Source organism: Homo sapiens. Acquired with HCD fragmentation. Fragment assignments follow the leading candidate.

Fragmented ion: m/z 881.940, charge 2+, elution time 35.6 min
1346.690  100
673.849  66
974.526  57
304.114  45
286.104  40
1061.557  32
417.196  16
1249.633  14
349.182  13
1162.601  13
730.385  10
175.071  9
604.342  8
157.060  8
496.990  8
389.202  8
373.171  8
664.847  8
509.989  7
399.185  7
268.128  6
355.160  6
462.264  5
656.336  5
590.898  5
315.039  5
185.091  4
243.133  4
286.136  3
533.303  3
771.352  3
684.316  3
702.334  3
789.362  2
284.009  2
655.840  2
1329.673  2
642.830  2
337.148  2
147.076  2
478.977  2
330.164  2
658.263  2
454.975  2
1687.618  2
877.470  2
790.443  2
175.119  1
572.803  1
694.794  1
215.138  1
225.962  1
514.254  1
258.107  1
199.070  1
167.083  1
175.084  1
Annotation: {"y1": 175.119, "y3": 349.182, "y4": 462.264, "y5": 533.303, "y6": 604.342, "y8": 790.443, "y9": 877.470, "y10": 974.526, "y11": 1061.557, "y12": 1162.601, "y13": 1249.633, "y14": 1346.690, "y14(2+)": 673.849, "y15(2+)": 730.385, "b2": 175.071, "b3": 304.114, "b4": 417.196, "b5": 514.254, "b7": 702.334, "b8": 789.362, "y12-H2O(2+)": 572.803, "y14-NH3": 1329.673, "y14-H2O(2+)": 664.847, "b2-H2O": 157.060, "b3-H2O": 286.104, "b4-H2O": 399.185, "b7-H2O": 684.316, "b8-H2O": 771.352, "a2": 147.076, "a4": 389.202, "int. PS-H2O": 167.083, "int. PS": 185.091, "int. EL-CO": 215.138, "int. EL": 243.133, "int. SEL": 330.164, "int. PSTS": 373.171}
Top hit: SSELPSTSPSSVAAISSR
Confidence: 90%
Explained intensity: 89%
Backbone bonds with an ion: 14 of 17
Species: Homo sapiens